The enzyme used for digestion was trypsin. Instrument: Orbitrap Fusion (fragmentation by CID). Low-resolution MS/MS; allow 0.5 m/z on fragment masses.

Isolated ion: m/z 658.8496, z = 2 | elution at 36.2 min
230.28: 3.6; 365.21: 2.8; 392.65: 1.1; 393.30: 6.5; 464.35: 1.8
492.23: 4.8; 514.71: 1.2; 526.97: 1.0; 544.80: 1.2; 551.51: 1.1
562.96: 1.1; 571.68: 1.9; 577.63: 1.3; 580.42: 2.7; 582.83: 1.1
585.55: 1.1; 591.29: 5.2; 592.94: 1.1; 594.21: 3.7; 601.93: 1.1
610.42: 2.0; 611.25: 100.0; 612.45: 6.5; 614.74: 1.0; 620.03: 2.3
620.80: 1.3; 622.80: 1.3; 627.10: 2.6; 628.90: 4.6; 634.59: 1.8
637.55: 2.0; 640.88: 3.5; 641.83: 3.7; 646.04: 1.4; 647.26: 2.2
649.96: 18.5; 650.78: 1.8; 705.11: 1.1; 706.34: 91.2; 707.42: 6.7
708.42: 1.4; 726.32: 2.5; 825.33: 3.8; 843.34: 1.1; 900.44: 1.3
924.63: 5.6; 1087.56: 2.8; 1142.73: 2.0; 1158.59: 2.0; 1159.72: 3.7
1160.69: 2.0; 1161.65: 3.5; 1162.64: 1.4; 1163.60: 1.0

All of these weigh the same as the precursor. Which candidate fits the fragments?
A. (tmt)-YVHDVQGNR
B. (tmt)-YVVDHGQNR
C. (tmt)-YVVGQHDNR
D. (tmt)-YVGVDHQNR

Choose B, (tmt)-YVVDHGQNR. Count the b and y ions that match: 9 for A, 13 for B, 9 for C and 8 for D.

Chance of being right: 0.99
Identified fragments: 365.21 is a1 | 393.30 is b1 | 492.23 is b2 | 591.29 is b3 | 594.21 is y5-NH3 | 611.25 is y5 | 612.45 is y5 iso1 | 649.96 is p-H2O²⁺ | 706.34 is b4 | 707.42 is b4 iso1 | 726.32 is y6 | 900.44 is b6 | 1142.73 is b8